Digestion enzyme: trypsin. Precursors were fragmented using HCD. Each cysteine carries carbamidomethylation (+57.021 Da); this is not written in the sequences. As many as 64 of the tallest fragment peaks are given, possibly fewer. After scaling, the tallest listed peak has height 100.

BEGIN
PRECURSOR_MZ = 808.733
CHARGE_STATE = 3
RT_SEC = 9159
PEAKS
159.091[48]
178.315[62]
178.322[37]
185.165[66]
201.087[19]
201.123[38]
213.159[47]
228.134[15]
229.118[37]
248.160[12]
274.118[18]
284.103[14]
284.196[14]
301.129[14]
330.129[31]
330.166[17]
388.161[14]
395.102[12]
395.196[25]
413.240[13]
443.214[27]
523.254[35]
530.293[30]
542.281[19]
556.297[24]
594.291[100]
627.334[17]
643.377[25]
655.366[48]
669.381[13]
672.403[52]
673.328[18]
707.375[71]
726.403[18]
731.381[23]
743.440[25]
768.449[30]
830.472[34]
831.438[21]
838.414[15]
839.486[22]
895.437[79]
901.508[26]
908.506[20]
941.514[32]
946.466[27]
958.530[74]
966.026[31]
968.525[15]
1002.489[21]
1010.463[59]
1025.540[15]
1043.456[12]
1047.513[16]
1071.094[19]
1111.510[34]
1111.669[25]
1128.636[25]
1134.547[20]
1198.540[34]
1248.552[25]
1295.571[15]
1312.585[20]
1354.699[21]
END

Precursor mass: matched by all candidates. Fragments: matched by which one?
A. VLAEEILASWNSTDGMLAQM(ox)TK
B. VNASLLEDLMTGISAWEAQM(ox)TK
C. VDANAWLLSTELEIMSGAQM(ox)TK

Answer A: VLAEEILASWNSTDGMLAQM(ox)TK. Looking at matched b and y ions, we get 18 for A, 4 for B and 5 for C.

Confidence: high
Assignments: 248.160 [y2 +TK], 395.196 [y3 +M(ox)], 523.254 [y4 +Q], 594.291 [y5 +A], 707.375 [y6 +L], 838.414 [y7 +M], 895.437 [y8 +G], 1010.463 [y9 +D], 1111.510 [y10 +T], 1198.540 [y11 +S], 1312.585 [y12 +N], 213.159 [b2 +VL], 284.196 [b3 +A], 413.240 [b4 +E], 542.281 [b5 +E], 655.366 [b6 +I], 768.449 [b7 +L], 839.486 [b8 +A], 530.293 [y5-CH4SO], 643.377 [y6-CH4SO], 831.438 [y8-CH4SO], 946.466 [y9-CH4SO], 1047.513 [y10-CH4SO], 1134.547 [y11-CH4SO], 1295.571 [y12-NH3], 908.506 [b9-H2O], 185.165 [a2], 201.087 [int(AE)], 274.118 [int(SW)], 301.129 [int(WN)], 330.129 [int(AEE)], 388.161 [int(SWN)], 443.214 [int(LAEE)], 159.091 [imm W]